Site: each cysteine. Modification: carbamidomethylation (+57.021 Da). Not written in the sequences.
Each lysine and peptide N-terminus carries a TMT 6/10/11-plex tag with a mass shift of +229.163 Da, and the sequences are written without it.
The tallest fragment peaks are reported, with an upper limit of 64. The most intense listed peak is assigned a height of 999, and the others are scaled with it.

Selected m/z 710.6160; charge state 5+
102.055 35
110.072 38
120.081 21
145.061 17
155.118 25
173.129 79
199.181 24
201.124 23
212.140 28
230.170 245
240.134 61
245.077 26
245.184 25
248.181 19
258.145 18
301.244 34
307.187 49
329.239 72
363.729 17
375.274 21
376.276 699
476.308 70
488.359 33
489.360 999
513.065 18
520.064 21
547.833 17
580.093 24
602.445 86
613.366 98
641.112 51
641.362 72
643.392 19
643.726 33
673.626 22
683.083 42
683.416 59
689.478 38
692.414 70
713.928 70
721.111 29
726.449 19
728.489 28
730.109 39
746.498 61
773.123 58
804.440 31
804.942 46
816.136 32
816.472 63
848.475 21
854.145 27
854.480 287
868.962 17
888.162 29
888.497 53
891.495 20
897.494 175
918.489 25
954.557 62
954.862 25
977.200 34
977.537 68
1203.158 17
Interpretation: VFHILDKDKSGFIEEDELGSILK [very high]
Modifications: only the fixed ones; Molecular formula: C152[13C]16H270N32[15N]4O46; Error: +3.5 ppm; Bonds covered: 18 of 22; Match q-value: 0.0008; Protein: Parvalbumin alpha (Pvalb, P32848); Protein positions: 47-69; Measured neutral mass: 3548.044 Da
Labelled peaks:
m/z 102.055: imm(E)
m/z 110.072: imm(H)
m/z 120.081: imm(F)
m/z 145.061: internal SG
m/z 173.129: internal SI-CO
m/z 201.124: internal SI
m/z 230.170: tag ion
m/z 240.134: internal LGS-H2O
m/z 245.077: internal ED
m/z 245.184: y2++
m/z 258.145: internal LGS
m/z 301.244: a1+
m/z 307.187: b3++
m/z 329.239: b1+
m/z 363.729: b4++
m/z 376.276: y1+
m/z 476.308: b2+
m/z 489.360: y2+
m/z 602.445: y3+
m/z 613.366: b3+
m/z 643.392: b11+++
m/z 643.726: b11+++ isotope
m/z 689.478: y4+
m/z 692.414: b12+++
m/z 713.928: b8++
m/z 726.449: b4+
m/z 728.489: y5-H2O+
m/z 730.109: b13+++
m/z 746.498: y5+
m/z 773.123: b14+++
m/z 816.136: b15+++
m/z 816.472: b15+++ isotope
m/z 854.480: b16+++
m/z 897.494: b17+++
m/z 954.557: b6+

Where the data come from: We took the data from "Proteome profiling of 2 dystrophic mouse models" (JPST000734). The biological material was derived from Mus musculus. Protein cleavage by trypsin. Peptides were fragmented with HCD and the spectra were recorded on Q Exactive.